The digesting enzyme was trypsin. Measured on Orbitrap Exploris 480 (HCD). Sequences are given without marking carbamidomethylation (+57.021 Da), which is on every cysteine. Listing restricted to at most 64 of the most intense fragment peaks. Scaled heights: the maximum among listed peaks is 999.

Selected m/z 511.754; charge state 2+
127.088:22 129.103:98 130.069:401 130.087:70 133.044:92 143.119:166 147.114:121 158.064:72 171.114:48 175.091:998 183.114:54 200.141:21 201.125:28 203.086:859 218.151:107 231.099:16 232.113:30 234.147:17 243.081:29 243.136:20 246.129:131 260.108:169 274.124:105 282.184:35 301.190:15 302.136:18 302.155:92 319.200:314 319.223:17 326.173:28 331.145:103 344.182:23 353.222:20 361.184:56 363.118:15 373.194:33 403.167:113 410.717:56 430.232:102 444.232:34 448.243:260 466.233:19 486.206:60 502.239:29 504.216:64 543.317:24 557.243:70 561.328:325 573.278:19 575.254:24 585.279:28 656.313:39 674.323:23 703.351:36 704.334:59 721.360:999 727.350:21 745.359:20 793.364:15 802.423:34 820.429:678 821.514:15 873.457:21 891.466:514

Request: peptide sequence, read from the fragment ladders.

The precursor's neutral mass is 1021.493 Da, given m/z 511.754 and charge 2+.

y ions, from the C-terminus, starting at water plus a proton (19.018):
y1 147.114: +128.096 = K
y2 218.151: +71.037 = A
y3 319.200: +101.049 = T
y4 448.243: +129.043 = E
y5 561.328: +113.085 = L/I
y6 721.360: +160.032 = C(+57.02)
y7 820.429: +99.069 = V
y8 891.466: +71.037 = A
The whole peptide (MH+) lies 131.03 above the last y ion, matching M

Reading from the N-terminal end, the b series starts at a proton (1.007):
b2 203.086: +202.079 = maybe A + M, or D + S, or T + T; order not shown
b3 302.155: +99.069 = V

The sequence assigned to this spectrum is MAVCIETAK, and its computed mass is 1021.494 Da. Caveat: nothing in these steps tells L from I.

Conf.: very high
Annotated peaks: 147.114 [y1] | 218.151 [y2] | 319.200 [y3] | 448.243 [y4] | 561.328 [y5] | 721.360 [y6] | 361.184 [y6^2+] | 820.429 [y7] | 410.717 [y7^2+] | 891.466 [y8] | 203.086 [b2] | 302.155 [b3] | 129.103 [y1-18] | 130.087 [y1-17] | 200.141 [y2-18] | 201.125 [y2-17] | 301.190 [y3-18] | 430.232 [y4-18] | 543.317 [y5-18] | 703.351 [y6-18] | 704.334 [y6-17] | 802.423 [y7-18] | 873.457 [y8-18] | 175.091 [a2] | 143.119 [int AV-28] | 171.114 [int AV] | 231.099 [int ET] | 232.113 [int VC-28] | 243.136 [int IE] | 246.129 [int CI-28] | 260.108 [int VC] | 274.124 [int CI] | 302.136 [int ETA] | 326.173 [int IET-18] | 331.145 [int AVC] | 344.182 [int IET] | 373.194 [int VCI] | 403.167 [int CIE] | 444.232 [int AVCI] | 502.239 [int VCIE] | 504.216 [int CIET] | 133.044 [immonium C(cam)]